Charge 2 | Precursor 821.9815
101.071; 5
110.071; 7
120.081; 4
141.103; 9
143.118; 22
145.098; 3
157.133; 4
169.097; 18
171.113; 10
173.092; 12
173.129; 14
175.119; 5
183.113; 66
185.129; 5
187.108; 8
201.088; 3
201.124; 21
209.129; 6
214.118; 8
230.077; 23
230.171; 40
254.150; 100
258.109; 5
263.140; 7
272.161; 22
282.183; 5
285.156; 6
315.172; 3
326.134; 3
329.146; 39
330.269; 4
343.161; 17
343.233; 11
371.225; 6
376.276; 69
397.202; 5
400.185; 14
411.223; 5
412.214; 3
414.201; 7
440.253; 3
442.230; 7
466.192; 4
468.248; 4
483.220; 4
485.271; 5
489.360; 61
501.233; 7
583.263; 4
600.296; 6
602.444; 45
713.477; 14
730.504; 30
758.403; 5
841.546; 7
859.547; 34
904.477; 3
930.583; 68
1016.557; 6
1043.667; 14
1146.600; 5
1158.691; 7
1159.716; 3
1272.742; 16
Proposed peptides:
1) VTAVNDIAEQLLK[TMT6plex] (confident, 99%)
Mods: a TMT 6/10/11-plex tag on K13
Calculated mass: 1641.9504 Da
Precursor error: -1.2 ppm
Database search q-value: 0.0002
Peak labels:
254.150 → b3-H2O
376.276 → y1
930.583 → y6
183.113 → b2-H2O
489.360 → y2
602.444 → y3
230.171 → intact tag
329.146 → int VND
859.547 → y5
730.504 → y4
230.077 → int ND
272.161 → b3
143.118 → int AV-CO
201.124 → b2
343.161 → int NDI
1272.742 → y9
400.185 → int AVND
1043.667 → y7
173.129 → a2
713.477 → y4-NH3
173.092 → int TA
171.113 → int AV
214.118 → int VN
442.230 → int VNDI
414.201 → int NDIA
1158.691 → y8
600.296 → b6
285.156 → int AVN
101.071 → Imm-Q
185.129 → int IA
258.109 → int EQ
485.271 → b5
157.133 → int IA-CO
468.248 → b5-NH3
145.098 → int TA-CO
201.088 → int AE

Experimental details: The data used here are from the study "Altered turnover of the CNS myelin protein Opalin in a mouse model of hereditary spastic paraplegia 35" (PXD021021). Species of origin: Mus musculus. Sample details: material: brain myelin; mixed conditions: wild type and FA2H knockout at 6, 13 and 17 months. Enzyme used for proteolysis: trypsin. Spectra were acquired on LTQ Orbitrap Velos. Peaks come from MaxQuant's processed lists, in which most multiply charged fragments are given as 1+.